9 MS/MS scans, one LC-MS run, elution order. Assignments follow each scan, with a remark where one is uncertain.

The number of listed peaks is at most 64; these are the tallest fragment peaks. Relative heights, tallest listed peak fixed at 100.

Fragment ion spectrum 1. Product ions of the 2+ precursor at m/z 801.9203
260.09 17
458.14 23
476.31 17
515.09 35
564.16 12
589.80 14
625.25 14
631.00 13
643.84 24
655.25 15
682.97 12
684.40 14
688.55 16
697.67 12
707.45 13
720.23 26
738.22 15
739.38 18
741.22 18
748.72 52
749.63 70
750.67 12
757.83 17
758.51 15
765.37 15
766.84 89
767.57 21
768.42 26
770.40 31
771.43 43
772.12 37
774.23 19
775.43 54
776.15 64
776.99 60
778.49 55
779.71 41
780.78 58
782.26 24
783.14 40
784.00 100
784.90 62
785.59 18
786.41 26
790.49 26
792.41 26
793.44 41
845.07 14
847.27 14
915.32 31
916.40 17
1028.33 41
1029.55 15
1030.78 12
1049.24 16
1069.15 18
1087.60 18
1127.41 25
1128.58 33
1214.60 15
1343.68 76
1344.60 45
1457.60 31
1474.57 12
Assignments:
m/z 260.09: y2 +LK
m/z 476.31: y4 +SE
m/z 688.55: y6 +LV
m/z 1087.60: y9 +NRE
m/z 786.41: b6
m/z 915.32: b7 +E
m/z 1028.33: b8 +L
m/z 1127.41: b9 +V
m/z 1214.60: b10 +S
m/z 1343.68: b11 +E
m/z 768.42: b6-H2O
m/z 458.14: y4-H2O or b7++
m/z 916.40: b7 M+1
m/z 1344.60: b11 M+1
First choice: [Carbamidomethyl]-VTEENRELVSELK - outside chance, 20%; else VTEE[Carbamidomethyl]NRELVSELK - outside chance, 15%; else VTE[Carbamidomethyl]ENRELVSELK - outside chance, 10%; else other - uncertain, 55%

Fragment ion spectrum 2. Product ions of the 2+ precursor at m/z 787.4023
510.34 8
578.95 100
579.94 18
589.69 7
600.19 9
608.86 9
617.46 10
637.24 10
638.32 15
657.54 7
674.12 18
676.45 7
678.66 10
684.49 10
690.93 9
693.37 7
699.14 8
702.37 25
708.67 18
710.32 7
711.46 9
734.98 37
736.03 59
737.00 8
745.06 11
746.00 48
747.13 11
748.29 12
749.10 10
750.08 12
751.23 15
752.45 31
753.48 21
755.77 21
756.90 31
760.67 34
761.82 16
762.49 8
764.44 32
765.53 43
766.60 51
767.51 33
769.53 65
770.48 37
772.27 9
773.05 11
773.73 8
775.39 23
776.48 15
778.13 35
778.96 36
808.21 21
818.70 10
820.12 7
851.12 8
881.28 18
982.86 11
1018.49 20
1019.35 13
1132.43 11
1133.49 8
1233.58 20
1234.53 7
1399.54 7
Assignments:
m/z 637.24: y5
m/z 766.60: y6 +E
m/z 881.28: y7 +D
m/z 1018.49: y8 +H
m/z 1132.43: y9 +N
m/z 1233.58: y10 +T
m/z 617.46: y10++
m/z 674.12: y11++ +I
m/z 702.37: y12++ +G
m/z 693.37: b6
m/z 808.21: b7 +D
m/z 1399.54: b12
m/z 676.45: b6-NH3
m/z 778.13: p-H2O++
m/z 767.51: y6 M+1
m/z 1019.35: y8 M+1
m/z 1133.49: y9 M+1
m/z 1234.53: y10 M+1
First choice: [Carbamidomethyl]-IGITNHDEYSLVR - favoured, 80%; else other - outside chance, 20%

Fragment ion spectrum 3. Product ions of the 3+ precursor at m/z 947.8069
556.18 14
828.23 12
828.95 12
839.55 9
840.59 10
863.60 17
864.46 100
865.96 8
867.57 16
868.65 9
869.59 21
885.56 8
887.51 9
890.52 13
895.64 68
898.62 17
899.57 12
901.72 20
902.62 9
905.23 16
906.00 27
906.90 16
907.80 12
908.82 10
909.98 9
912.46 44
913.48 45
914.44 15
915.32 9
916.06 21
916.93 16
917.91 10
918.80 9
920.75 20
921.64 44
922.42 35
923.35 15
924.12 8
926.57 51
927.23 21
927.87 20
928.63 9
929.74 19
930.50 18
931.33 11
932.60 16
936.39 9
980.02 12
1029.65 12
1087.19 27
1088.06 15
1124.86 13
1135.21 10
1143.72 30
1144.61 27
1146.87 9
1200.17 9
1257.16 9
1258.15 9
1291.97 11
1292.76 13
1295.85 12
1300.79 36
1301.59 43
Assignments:
m/z 898.62: y15++
m/z 980.02: y16++ +Y
m/z 1087.19: y18++ +DV
m/z 1143.72: y19++ +I
m/z 1200.17: y20++ +L
m/z 1257.16: y21++ +N
m/z 1300.79: y22++ +S
m/z 556.18: b5
m/z 864.46: y7-H2O
First choice: [Carbamidomethyl]-ALSNLIDVYHNYSNIQGNHHALYK - outside chance, 30%; else other - favoured, 70%

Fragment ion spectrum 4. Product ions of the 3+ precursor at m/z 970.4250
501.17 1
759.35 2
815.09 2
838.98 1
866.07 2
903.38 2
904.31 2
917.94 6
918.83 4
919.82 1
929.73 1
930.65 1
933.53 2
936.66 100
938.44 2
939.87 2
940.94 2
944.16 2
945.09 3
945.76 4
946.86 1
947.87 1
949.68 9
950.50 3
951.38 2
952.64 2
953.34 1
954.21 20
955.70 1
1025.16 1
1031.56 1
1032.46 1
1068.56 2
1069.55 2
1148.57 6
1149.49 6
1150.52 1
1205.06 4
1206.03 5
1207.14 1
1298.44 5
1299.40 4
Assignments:
m/z 1148.57: y19++
m/z 1205.06: y20++ +I
m/z 1298.44: y21++ +W
First choice: NSLWIC[Carbamidomethyl]SNEEC[Carbamidomethyl]PGEC[Carbamidomethyl]LVTGQSH[Carbamidomethyl]FK - outside chance, 30%; else other - favoured, 70%

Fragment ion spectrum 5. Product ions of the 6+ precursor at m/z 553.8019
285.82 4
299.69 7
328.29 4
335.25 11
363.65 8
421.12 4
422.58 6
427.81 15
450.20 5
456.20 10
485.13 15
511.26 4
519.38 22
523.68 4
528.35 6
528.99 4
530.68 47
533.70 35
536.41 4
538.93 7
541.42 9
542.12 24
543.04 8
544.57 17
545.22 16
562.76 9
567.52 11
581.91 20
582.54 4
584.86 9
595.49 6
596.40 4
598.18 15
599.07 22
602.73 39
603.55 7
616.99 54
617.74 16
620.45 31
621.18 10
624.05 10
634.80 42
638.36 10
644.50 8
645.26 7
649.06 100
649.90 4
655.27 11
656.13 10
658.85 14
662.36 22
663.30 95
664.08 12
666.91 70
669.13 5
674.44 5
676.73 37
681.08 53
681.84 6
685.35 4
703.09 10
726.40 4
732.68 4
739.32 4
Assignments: no ion series assigned
First choice: unknown

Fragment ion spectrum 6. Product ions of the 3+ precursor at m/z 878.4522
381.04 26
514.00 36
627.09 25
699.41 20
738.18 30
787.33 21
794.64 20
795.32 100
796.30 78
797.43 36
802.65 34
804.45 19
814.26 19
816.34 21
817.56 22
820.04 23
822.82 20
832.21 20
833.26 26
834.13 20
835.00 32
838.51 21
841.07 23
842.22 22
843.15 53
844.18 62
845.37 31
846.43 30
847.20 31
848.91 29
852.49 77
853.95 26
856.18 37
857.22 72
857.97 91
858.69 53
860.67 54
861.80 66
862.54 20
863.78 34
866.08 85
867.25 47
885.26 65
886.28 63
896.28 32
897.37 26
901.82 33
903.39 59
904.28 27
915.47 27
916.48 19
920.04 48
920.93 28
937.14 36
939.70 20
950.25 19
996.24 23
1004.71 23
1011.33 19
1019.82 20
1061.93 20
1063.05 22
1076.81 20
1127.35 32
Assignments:
m/z 381.04: y3 +SFK
m/z 738.18: y6 +DLE
m/z 795.32: y7 +G
m/z 896.28: y8 +T
m/z 817.56: y15++
m/z 866.08: y16++ +P
m/z 901.82: y17++ +A
m/z 832.21: b7
m/z 903.39: b8 +A
m/z 920.04: b17++
m/z 1127.35: b21++
m/z 904.28: b8 M+1
First choice: [Carbamidomethyl]-LTLVC[Carbamidomethyl]STAPGPLELDLTGDLESFK - outside chance, 35%; else other - favoured, 65%

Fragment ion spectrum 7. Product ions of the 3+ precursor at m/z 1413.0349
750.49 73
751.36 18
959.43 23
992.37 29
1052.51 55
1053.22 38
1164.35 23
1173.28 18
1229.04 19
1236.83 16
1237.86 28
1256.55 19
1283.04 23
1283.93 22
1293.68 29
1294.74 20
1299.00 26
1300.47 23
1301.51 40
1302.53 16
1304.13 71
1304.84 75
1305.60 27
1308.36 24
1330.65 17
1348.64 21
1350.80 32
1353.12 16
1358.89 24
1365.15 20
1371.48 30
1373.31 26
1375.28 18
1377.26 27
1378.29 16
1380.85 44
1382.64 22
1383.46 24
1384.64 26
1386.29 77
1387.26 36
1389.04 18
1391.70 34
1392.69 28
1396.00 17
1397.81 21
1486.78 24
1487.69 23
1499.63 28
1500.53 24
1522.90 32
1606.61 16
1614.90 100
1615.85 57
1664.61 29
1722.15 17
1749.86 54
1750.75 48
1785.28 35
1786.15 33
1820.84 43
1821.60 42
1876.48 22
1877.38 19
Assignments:
m/z 1499.63: y12
m/z 750.49: y12++
m/z 959.43: y16++
m/z 1052.51: y18++ +GE
m/z 1173.28: y20++ +QI
m/z 1293.68: y22++ +LQ
m/z 1486.78: y26++
m/z 1664.61: y30++
m/z 1749.86: y32++ +GN
m/z 1785.28: y33++ +A
m/z 1820.84: y34++ +A
m/z 1384.64: y11-H2O
m/z 1391.70: b15-H2O
m/z 1614.90: y13 or y29++
m/z 1500.53: y12 M+1
First choice: QNLLQAAGNVGQASGELLQQIGESDTDPH[Carbamidomethyl]FQDVLM[Oxidation]QLAK - outside chance, 25%; else QNLLQAAGNVGQASGELLQQIGESDTDPHFQD[Carbamidomethyl]VLM[Oxidation]QLAK - outside chance, 5%; else QNLLQAAGNVGQASGELLQQIGESD[Carbamidomethyl]TDPHFQDVLM[Oxidation]QLAK - outside chance, 5%; else other - favoured, 65%

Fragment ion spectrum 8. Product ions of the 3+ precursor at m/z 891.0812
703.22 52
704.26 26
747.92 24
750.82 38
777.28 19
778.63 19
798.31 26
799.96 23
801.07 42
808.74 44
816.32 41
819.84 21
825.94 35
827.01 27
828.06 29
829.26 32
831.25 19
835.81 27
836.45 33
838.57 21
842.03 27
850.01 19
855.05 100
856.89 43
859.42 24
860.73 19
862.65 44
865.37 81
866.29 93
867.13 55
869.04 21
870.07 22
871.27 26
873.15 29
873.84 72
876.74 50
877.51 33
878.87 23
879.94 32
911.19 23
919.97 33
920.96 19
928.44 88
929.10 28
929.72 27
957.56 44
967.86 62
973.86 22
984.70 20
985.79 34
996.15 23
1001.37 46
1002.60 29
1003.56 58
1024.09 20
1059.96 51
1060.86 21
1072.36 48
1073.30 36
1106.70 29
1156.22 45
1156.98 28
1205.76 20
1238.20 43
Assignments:
m/z 703.22: y6
m/z 816.32: y7 +L
m/z 1001.37: y9 +NA
m/z 1072.36: y10 +A
m/z 850.01: y16++
m/z 750.82: b12++
m/z 835.81: b14++ +VA
m/z 928.44: b16++ +NA
m/z 1156.22: b20++
m/z 704.26: y6 M+1
m/z 1073.30: y10 M+1
First choice: [Carbamidomethyl]-IYDDDFFQNLDGVANALDNIDAR - outside chance, 30%; else other - favoured, 70%

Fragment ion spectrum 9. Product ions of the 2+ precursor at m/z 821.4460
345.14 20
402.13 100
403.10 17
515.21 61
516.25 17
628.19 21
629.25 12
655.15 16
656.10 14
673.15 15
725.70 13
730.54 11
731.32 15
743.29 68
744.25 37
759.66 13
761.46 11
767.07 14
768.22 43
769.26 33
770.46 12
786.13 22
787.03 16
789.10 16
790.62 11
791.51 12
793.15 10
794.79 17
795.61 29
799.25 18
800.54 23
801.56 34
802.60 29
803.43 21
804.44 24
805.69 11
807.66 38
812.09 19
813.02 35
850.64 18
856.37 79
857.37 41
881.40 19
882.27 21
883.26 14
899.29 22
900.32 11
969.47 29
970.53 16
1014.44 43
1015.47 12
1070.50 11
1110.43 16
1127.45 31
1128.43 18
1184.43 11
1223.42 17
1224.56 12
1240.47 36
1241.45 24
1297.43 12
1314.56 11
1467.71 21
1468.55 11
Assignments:
m/z 345.14: y3 +GLR
m/z 402.13: y4 +G
m/z 515.21: y5 +L
m/z 628.19: y6 +I
m/z 743.29: y7 +D
m/z 856.37: y8 +L
m/z 969.47: y9 +I
m/z 1070.50: y10 +T
m/z 1184.43: y11 +N
m/z 673.15: b6
m/z 786.13: b7 +I
m/z 899.29: b8 +L
m/z 1014.44: b9 +D
m/z 1127.45: b10 +I
m/z 1240.47: b11 +L
m/z 1297.43: b12 +G
m/z 1467.71: b14 +GL
m/z 655.15: b6-H2O
m/z 768.22: b7-H2O
m/z 881.40: b8-H2O
m/z 882.27: b8-NH3
m/z 1110.43: b10-NH3
m/z 1223.42: b11-NH3
m/z 403.10: y4 M+1
m/z 516.25: y5 M+1
m/z 629.25: y6 M+1
m/z 744.25: y7 M+1
m/z 857.37: y8 M+1
m/z 883.26: b8-NH3 M+1
m/z 900.32: b8 M+1
m/z 970.53: y9 M+1
m/z 1015.47: b9 M+1
m/z 1128.43: b10 M+1
m/z 1224.56: b11-NH3 M+1
m/z 1241.45: b11 M+1
m/z 1468.55: b14 M+1
First choice: [Carbamidomethyl]-GDVENTILDILGGLR - outside chance, 35%; else GDVE[Carbamidomethyl]NTILDILGGLR - outside chance, 20%; else GD[Carbamidomethyl]VENTILDILGGLR - outside chance, 10%; else other - outside chance, 35%

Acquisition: Digest: trypsin. Tandem mass spectra were obtained by CID. The fragment scans are low resolution (about ±0.5 m/z).